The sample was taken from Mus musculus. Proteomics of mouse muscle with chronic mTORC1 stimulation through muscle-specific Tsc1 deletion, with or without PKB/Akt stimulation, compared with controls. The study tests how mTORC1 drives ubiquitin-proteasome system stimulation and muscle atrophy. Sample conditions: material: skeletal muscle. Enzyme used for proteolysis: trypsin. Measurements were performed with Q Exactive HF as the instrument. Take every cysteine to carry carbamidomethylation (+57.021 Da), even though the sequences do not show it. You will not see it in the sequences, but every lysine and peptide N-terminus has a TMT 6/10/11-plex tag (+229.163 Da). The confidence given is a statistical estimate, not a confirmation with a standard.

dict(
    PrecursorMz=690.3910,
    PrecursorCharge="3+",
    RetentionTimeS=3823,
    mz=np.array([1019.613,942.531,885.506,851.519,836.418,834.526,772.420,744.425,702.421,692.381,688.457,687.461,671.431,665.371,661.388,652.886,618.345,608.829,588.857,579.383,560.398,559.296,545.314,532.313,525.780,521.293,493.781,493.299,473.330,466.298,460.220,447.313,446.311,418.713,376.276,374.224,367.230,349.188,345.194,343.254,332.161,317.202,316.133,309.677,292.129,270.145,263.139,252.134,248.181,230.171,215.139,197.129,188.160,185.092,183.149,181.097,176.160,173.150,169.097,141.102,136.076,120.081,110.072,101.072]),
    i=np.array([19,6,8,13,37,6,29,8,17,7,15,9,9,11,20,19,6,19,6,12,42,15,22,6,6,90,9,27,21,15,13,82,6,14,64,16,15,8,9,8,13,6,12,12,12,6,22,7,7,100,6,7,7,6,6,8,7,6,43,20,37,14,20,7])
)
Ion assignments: imm Q (101.072) | imm F (120.081) | imm Y (136.076) | internal-PA-CO (141.102) | internal-PA (169.097) | internal-IT-H2O (197.129) | internal-IT (215.139) | intact tag (230.171) | internal-TPA-H2O (252.134) | internal-TPA (270.145) | internal-YQ (292.129) | internal-PAM[Oxidation] (316.133) | internal-SFP (332.161) | b2 (374.224) | y1 (376.276) | y2 (447.313) | internal-PAYQ (460.220) | a3 (493.299) | b3 (521.293) | y3 (560.398) | b4 (618.345) | y4-NH3 (671.431) | y4 (688.457) | b6-CH4SO (772.420) | b6 (836.418) | y5 (851.519) | b7-CH4SO (885.506) | y7 (1019.613)
Best match: GSFPAM[Oxidation]ITPAYQIAK
Estimated confidence: firm, 99%
Error: +3.8 ppm
Backbone bonds with an ion: 10 of 14
Protein: Nebulin-related-anchoring protein (Nrap, Q80XB4)
Observed mass: 2068.151 Da
Order taken from the database: G1-S2, A5-M6, I7-T8, P9-A10